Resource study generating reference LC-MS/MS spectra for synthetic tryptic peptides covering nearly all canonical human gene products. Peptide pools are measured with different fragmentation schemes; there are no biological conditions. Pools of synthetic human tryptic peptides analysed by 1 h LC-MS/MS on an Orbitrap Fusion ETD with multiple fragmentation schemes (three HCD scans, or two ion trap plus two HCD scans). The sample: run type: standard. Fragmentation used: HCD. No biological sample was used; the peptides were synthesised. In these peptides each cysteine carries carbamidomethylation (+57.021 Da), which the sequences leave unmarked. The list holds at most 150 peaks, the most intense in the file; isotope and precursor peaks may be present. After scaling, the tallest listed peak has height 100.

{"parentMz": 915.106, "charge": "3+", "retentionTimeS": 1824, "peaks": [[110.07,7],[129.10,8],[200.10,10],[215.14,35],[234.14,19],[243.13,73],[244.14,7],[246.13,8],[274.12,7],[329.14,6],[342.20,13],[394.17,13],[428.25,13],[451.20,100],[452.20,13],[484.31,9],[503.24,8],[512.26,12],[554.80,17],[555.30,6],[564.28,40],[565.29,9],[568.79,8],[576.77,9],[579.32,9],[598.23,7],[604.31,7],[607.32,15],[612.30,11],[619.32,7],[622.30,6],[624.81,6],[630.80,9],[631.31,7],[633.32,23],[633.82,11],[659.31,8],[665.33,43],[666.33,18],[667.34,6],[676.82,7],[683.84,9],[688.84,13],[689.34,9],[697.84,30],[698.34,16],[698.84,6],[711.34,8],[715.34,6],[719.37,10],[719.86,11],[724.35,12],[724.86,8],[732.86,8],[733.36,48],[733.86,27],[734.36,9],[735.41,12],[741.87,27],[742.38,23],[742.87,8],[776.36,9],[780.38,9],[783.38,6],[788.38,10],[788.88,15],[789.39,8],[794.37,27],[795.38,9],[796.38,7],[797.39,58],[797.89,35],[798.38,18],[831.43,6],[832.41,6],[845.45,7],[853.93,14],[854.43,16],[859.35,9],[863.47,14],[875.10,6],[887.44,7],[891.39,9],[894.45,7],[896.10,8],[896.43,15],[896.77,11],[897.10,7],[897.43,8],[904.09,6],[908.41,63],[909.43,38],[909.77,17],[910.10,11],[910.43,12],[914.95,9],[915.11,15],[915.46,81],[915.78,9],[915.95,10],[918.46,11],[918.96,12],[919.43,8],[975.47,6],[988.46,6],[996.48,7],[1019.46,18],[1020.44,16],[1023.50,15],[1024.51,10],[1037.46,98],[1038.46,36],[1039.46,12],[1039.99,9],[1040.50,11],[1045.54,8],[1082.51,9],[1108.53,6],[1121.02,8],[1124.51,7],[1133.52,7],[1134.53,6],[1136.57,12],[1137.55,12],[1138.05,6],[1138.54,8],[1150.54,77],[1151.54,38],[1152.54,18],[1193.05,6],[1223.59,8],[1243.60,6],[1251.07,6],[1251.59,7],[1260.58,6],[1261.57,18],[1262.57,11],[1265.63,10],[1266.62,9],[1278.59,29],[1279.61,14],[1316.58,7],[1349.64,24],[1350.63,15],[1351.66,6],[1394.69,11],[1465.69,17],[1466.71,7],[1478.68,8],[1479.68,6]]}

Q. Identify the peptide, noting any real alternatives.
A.
* IEVQHKQCLEEAQLENETIGCSK, secure, 99%

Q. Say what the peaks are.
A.
| m/z | ion |
|---|---|
| 110.07 | H immonium |
| 129.10 | y1-H2O |
| 200.10 | int. AQ |
| 215.14 | a2 |
| 234.14 | y2 |
| 243.13 | b2 |
| 244.14 | b2 isotope |
| 246.13 | int. CL-CO |
| 274.12 | int. CL |
| 329.14 | int. EAQ |
| 342.20 | b3 |
| 394.17 | y3 |
| 451.20 | y4 |
| 452.20 | y4 isotope |
| 512.26 | b8++ |
| 564.28 | y5 |
| 568.79 | b9++ |
| 607.32 | b5 |
| 624.81 | b10-NH3++ |
| 630.80 | y11-H2O++ |
| 631.31 | y11-H2O++ isotope |
| 633.32 | b10++ |
| 633.82 | b10++ isotope |
| 665.33 | y6 |
| 666.33 | y6 isotope |
| 667.34 | y6 2nd isotope |
| 688.84 | b11-H2O++ |
| 689.34 | b11-H2O++ isotope |
| 697.84 | b11++ |
| 698.34 | b11++ isotope |
| 724.35 | b12-H2O++ |
| 724.86 | b12-H2O++ isotope |
| 733.36 | b12++ |
| 733.86 | b12++ isotope |
| 734.36 | b12++ 2nd isotope |
| 735.41 | b6 |
| 776.36 | y7-H2O |
| 788.38 | b13-H2O++ |
| 788.88 | b13-NH3++ |
| 794.37 | y7 |
| 795.38 | y7 isotope |
| 796.38 | y7 2nd isotope |
| 797.39 | b13++ |
| 797.89 | b13++ isotope |
| 853.93 | b14++ |
| 854.43 | b14++ isotope |
| 863.47 | b7 |
| 891.39 | y8-NH3 |
| 908.41 | y8 |
| 909.43 | prec-NH3+++ |
| 909.77 | prec-NH3+++ isotope |
| 910.10 | prec-NH3+++ 2nd isotope |
| 910.43 | prec-NH3+++ 3rd isotope |
| 915.11 | prec+++ |
| 918.46 | b15++ |
| 918.96 | b15++ isotope |
| 975.47 | b16++ |
| 1019.46 | y9-H2O |
| 1020.44 | y9-NH3 |
| 1023.50 | b8 |
| 1024.51 | b8 isotope |
| 1037.46 | y9 |
| 1038.46 | y9 isotope |
| 1039.46 | y9 2nd isotope |
| 1039.99 | b17++ |
| 1040.50 | b17++ isotope |
| 1133.52 | y10-NH3 |
| 1134.53 | y10-NH3 isotope |
| 1150.54 | y10 |
| 1151.54 | y10 isotope |
| 1152.54 | y10 2nd isotope |
| 1193.05 | y20-NH3++ |
| 1260.58 | y11-H2O |
| 1261.57 | y11-NH3 |
| 1262.57 | y11-NH3 isotope |
| 1265.63 | b10 |
| 1278.59 | y11 |
| 1279.61 | y11 isotope |
| 1349.64 | y12 |
| 1478.68 | y13 |
| 1479.68 | y13 isotope |

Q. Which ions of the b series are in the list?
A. b2, b3, b5, b6, b7, b8, b9, b10, b11, b12, b13, b14, b15, b16 and b17.

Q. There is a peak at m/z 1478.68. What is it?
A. m/z 1478.68 is identified as y13, representing the last 13 residues (EAQLENETIGCSK), charge 1+.